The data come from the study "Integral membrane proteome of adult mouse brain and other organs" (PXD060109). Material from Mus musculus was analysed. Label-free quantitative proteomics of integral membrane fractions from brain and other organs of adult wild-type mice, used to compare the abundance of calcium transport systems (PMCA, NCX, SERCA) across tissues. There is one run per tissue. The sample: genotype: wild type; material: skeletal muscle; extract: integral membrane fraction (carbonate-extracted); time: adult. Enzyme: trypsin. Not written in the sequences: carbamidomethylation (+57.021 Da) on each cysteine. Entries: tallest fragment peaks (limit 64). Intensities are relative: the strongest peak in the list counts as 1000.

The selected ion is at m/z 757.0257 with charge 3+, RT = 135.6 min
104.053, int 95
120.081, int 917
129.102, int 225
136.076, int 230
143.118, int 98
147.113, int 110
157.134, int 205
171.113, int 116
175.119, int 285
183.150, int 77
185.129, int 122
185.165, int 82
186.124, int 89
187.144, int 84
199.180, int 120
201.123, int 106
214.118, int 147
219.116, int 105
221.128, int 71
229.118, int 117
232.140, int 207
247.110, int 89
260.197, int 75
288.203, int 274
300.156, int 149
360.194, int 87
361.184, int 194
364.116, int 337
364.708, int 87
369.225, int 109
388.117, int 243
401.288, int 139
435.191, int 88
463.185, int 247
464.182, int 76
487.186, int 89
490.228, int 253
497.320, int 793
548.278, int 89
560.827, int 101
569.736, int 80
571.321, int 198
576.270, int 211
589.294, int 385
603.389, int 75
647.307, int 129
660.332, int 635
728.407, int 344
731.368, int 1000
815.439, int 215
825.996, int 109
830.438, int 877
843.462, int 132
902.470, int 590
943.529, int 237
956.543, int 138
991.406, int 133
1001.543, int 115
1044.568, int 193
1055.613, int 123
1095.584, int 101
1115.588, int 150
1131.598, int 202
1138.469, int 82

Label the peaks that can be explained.
104.053,immonium M
120.081,immonium F
143.118,int. VA-CO
157.134,int. LA-CO
171.113,int. VA
175.119,y1
185.129,int. LA
201.123,int. VE-CO
219.116,int. M(+15.99)V-CO
229.118,int. VE
232.140,y2
247.110,int. M(+15.99)V
300.156,int. LAD
360.194,int. M(+15.99)VL
361.184,y3
364.116,b3
435.191,a4
463.185,b4
490.228,y4
548.278,a5
576.270,b5
589.294,y5
647.307,b6
660.332,y6
731.368,y7
830.438,y8
943.529,y9
991.406,b9
1044.568,y10
1131.598,y11
1138.469,b10

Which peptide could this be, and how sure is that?
- SEM(+15.99)VLADDNFSTIVAAVEEGR: 99%

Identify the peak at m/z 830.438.
What appears at m/z 830.438 is y8, namely the last 8 residues (VAAVEEGR), charge 1+.

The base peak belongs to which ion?
At m/z 731.368 the ion is y7, which denotes the last 7 residues (AAVEEGR), charge 1+.